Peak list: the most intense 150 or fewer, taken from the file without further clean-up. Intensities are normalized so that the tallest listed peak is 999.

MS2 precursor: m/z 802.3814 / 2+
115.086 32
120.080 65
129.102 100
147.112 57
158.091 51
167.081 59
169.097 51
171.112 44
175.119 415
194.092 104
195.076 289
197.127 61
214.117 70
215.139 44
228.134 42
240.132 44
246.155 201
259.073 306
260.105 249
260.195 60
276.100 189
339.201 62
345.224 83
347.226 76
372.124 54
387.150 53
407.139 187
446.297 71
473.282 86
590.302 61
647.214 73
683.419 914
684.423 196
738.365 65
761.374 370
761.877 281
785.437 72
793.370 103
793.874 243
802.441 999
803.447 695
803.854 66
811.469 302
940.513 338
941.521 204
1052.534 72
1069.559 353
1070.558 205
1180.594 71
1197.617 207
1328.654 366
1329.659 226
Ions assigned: y1-NH3 at 158.091, internal VA at 171.112, y1 at 175.119, internal QV at 228.134, y2 at 246.155, b2-NH3 at 259.073, internal MQ at 260.105, b2 at 276.100, internal QPL at 339.201, y3 at 345.224, internal QEE at 387.150, b3 at 407.139, y4 at 473.282, y10-H2O²⁺ at 590.302, b5-NH3 at 647.214, y6 at 683.419, y6 13C at 684.423, parent-H2O²⁺ at 793.370, parent-NH3²⁺ at 793.874, y7 at 811.469, y8 at 940.513, y8 13C at 941.521, y9-NH3 at 1052.534, y9 at 1069.559, y9 13C at 1070.558, y10-NH3 at 1180.594, y10 at 1197.617, y11 at 1328.654, y11 13C at 1329.659
Rank 1: QM[+15.9949]MQEEQPLQVAR
Chance of being right: 99%
Modified residues: oxidation on M2; Chemical formula: C65H110N20O23S2; Calculated monoisotopic mass: 1602.7494 Da; Precursor error: -0.7 ppm; Bond coverage: 10 of 12; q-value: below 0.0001; Species: Phaeocystis antarctica

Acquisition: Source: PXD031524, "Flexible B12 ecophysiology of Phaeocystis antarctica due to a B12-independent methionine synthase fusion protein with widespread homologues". Source organism: Phaeocystis antarctica. Enzyme: trypsin. Tandem mass spectra were obtained on Q Exactive.